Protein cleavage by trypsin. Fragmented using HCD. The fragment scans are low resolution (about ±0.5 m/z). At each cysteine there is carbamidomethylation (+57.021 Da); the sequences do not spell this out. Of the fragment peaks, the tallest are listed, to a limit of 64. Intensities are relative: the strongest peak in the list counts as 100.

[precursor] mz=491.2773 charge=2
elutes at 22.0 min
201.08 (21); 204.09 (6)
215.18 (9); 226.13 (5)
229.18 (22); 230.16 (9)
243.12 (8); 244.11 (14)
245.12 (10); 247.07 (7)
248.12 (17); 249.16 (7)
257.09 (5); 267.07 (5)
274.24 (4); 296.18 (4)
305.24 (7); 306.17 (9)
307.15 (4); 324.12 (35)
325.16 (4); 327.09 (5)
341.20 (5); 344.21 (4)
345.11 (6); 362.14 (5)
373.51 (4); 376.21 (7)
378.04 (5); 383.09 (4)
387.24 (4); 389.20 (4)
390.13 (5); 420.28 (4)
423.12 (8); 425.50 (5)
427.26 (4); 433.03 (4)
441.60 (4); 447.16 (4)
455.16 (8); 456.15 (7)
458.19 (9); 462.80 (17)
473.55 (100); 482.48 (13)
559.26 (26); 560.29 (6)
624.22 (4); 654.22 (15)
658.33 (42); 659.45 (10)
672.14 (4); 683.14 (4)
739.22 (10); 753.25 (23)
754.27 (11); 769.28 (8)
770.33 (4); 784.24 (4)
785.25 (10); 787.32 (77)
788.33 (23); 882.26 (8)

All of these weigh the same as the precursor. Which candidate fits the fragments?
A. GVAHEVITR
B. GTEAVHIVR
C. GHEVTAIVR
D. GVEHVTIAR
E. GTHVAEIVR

C fits best. b and y ions that find a matching peak: 5 for A, 4 for B, 10 for C, 4 for D and 5 for E.

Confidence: secure
Fragment assignments: 274.24 -> y2 +VR | 387.24 -> y3 +I | 458.19 -> y4 +A | 559.26 -> y5 +T | 658.33 -> y6 +V | 787.32 -> y7 +E | 462.80 -> y8++ +H | 324.12 -> b3 +GHE | 423.12 -> b4 +V | 257.09 -> y2-NH3 | 769.28 -> y7-H2O | 306.17 -> b3-H2O | 482.48 -> precursor-H2O++ | 560.29 -> y5 M+1 | 659.45 -> y6 M+1 | 788.33 -> y7 M+1